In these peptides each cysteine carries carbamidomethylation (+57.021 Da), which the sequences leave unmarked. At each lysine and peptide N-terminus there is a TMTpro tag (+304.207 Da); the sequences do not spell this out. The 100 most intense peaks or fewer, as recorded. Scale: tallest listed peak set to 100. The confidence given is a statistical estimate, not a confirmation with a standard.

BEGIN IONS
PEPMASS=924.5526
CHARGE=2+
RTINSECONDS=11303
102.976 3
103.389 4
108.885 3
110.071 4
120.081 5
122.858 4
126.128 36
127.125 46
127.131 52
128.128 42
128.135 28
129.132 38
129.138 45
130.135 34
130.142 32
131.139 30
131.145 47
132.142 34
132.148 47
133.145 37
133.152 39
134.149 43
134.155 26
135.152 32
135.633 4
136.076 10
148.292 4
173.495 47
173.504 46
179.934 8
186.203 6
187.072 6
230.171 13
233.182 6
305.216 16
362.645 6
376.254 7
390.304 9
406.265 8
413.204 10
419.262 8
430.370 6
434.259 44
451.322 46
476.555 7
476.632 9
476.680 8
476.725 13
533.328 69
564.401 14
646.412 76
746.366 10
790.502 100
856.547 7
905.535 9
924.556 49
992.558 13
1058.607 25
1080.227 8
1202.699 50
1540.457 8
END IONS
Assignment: EVIPISDPELK, very high, 99%
Elemental formula: C72[13C]14H144N14[15N]4O25
Calculated mass: 1847.0901 Da
Mass error: +0.3 ppm
Matched intensity: 82%
Protein: Serine/threonine-protein phosphatase 4 regulatory subunit 3A (Ppp4r3a, Q6P2K6)
Observed mass: 1847.091 Da
Peak assignments: 126.128 -> reporter | 127.125 -> reporter | 127.131 -> reporter | 128.128 -> reporter | 128.135 -> reporter | 129.132 -> reporter | 129.138 -> reporter | 130.135 -> reporter | 130.142 -> reporter | 131.139 -> reporter | 131.145 -> reporter | 132.142 -> reporter | 132.148 -> reporter | 133.145 -> reporter | 133.152 -> reporter | 134.149 -> reporter | 134.155 -> reporter | 135.152 -> reporter | 305.216 -> whole tag | 406.265 -> a1+ | 413.204 -> internal PISD | 434.259 -> b1+ | 451.322 -> y1+ | 533.328 -> b2+ | 564.401 -> y2+ | 646.412 -> b3+ | 790.502 -> y4+ | 856.547 -> b5+ | 905.535 -> y5+ | 924.556 -> precursor++ | 992.558 -> y6+ | 1058.607 -> b7+ | 1202.699 -> y8+

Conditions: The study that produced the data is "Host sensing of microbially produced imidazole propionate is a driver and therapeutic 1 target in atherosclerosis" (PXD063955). This one is from Mus musculus. The peptides result from digestion with trypsin. Spectra were recorded on Orbitrap Fusion using HCD fragmentation.